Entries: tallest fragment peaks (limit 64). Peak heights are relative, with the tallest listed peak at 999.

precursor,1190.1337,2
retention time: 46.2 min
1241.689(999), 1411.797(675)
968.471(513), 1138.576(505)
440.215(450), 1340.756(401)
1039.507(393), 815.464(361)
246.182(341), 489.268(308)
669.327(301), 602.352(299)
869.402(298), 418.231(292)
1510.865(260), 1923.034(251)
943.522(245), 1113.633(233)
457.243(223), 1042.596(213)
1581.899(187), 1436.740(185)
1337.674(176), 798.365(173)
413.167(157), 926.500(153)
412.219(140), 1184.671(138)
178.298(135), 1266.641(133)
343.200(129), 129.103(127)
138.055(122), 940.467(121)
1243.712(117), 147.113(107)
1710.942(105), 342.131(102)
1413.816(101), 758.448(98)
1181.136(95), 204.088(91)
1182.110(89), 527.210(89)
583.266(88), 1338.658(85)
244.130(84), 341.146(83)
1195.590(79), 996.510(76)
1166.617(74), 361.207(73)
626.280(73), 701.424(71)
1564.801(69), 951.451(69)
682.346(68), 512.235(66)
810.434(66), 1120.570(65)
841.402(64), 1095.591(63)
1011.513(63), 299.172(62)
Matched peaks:
147.113	y1
246.182	y2
361.207	y3
418.231	y4
489.268	y5
602.352	y6
701.424	y7
758.448	y8
815.464	y9
943.522	y10
1042.596	y11
1113.633	y12
1184.671	y13
1241.689	y14
1340.756	y15
1411.797	y16
1510.865	y17
1581.899	y18
1710.942	y19
1923.034	y21
244.130	b2
343.200	b3
457.243	b4
669.327	b6
798.365	b7
869.402	b8
968.471	b9
1039.507	b10
1138.576	b11
1195.590	b12
1266.641	b13
1337.674	b14
1436.740	b15
1564.801	b16
129.103	y1-H2O
926.500	y10-NH3
440.215	b4-NH3
951.451	b9-NH3
1120.570	b11-H2O
841.402	a8
1011.513	a10
1181.136	prec-H2O^2
299.172	int. AVQ
342.131	int. PDE
413.167	int. PDEA
512.235	int. PDEAV
Peptide: KDVNPDEAVAVGAAVQGGVLAGDVK (0.99)
PTMs: none
Theoretical neutral mass: 2378.2442 Da
Intensity explained: 86%
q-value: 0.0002
Observed mass: 2378.253 Da

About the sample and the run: Proteins were proteolysed with trypsin. Instrument = Orbitrap Fusion Lumos; fragmentation = HCD.